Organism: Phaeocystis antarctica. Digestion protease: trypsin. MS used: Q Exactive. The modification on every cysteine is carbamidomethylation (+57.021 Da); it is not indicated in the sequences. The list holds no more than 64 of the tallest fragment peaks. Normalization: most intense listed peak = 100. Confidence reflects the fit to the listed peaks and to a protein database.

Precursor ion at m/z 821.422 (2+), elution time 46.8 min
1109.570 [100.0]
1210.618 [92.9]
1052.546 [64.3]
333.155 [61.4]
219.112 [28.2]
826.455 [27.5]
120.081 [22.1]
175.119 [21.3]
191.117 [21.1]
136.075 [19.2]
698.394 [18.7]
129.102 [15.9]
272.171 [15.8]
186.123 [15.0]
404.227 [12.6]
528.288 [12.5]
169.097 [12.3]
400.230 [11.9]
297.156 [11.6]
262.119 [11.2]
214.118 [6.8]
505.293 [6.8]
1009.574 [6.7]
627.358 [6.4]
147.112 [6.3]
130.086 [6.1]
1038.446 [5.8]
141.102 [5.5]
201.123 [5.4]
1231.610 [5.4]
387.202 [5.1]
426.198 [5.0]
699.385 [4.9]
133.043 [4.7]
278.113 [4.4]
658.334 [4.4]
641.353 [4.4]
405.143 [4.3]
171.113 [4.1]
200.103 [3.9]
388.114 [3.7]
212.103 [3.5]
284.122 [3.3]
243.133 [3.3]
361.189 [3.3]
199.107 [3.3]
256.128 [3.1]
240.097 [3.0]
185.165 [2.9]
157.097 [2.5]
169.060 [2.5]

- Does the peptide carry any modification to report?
  No.

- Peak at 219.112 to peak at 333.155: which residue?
  It works out to 114.043, which fits asparagine (N) (residue mass 114.043).

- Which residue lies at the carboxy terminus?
  It is arginine (R).

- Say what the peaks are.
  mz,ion
1109.570,y(12)
1210.618,y(13)
1052.546,y(11)
333.155,b(3)
219.112,b(2)
826.455,y(9)
120.081,immonium F
175.119,y(1)
191.117,a(2)
698.394,y(7)
272.171,y(2)
186.123,int. NV-CO
528.288,y(5)
169.097,int. AP
400.230,y(4)
262.119,int. FN
214.118,int. NV
627.358,y(6)
141.102,int. AP-CO
201.123,int. VT
426.198,int. PEGAA
171.113,int. AV
200.103,int. GAA
284.122,int. GPE
361.189,int. FNV
256.128,int. TGP

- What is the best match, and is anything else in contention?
  AFNVTGPEGAAVQGAPR
Chance of being right: 99%

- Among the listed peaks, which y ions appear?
  y1, y2, y4, y5, y6, y7, y9, y11, y12 and y13.

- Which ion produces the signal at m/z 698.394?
  That peak, m/z 698.394, is y(7): the last 7 residues (AVQGAPR), charge 1+.